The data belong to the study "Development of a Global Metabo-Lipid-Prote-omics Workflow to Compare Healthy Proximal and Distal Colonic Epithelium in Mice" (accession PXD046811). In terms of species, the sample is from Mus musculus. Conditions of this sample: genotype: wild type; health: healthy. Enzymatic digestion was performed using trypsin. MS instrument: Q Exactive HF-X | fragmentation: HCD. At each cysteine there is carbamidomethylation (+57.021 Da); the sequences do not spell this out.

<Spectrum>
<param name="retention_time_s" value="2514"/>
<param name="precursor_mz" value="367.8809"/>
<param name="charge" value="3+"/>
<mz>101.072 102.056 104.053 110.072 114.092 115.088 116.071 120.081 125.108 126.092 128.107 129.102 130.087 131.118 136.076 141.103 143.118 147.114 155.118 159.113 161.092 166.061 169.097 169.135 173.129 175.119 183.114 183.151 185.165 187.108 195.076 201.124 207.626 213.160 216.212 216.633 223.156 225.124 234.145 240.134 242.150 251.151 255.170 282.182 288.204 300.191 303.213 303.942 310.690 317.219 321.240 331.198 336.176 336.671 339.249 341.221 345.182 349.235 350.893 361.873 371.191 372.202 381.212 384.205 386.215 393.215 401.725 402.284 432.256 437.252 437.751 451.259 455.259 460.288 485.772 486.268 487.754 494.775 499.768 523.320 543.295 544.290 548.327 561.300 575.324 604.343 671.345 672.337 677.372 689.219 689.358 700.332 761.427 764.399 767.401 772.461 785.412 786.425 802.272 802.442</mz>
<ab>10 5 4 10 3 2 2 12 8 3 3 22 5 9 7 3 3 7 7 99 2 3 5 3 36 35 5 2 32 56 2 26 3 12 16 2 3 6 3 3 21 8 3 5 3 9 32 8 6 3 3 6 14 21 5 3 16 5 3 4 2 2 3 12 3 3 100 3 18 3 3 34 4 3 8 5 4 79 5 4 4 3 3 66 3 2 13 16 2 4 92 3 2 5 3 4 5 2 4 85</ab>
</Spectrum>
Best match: LSVLQEEKR
Reliability: highly likely, 85%
Other possibilities: ISVLQEEKR [less likely, 15%]
The I/L forms fit the peaks equally well.
Molecular formula: C47H84N14O16 | Theoretical neutral mass: 1100.6190 Da
Peak labels for the first candidate:
  175.119 y1
  303.213 y2
  432.256 y3
  216.633 y3^2
  561.300 y4
  689.358 y5
  345.182 y5^2
  802.442 y6
  401.725 y6^2
  451.259 y7^2
  494.775 y8^2
  201.124 b2
  300.191 b3
  207.626 y3-H2O^2
  671.345 y5-H2O
  672.337 y5-NH3
  336.176 y5-H2O^2
  336.671 y5-NH3^2
  785.412 y6-NH3
  393.215 y6-NH3^2
  485.772 y8-H2O^2
  183.114 b2-H2O
  282.182 b3-H2O
  523.320 b5-H2O
  455.259 b8-H2O^2
  173.129 a2
  361.873 precursor-H2O^3
  159.113 SV-CO internal
  169.097 SV-H2O internal
  185.165 VL-CO internal
  187.108 SV internal
  213.160 VL internal
  242.150 LQ internal
  341.221 VLQ internal
  371.191 LQE internal
  101.072 Imm-Q
  102.056 Imm-E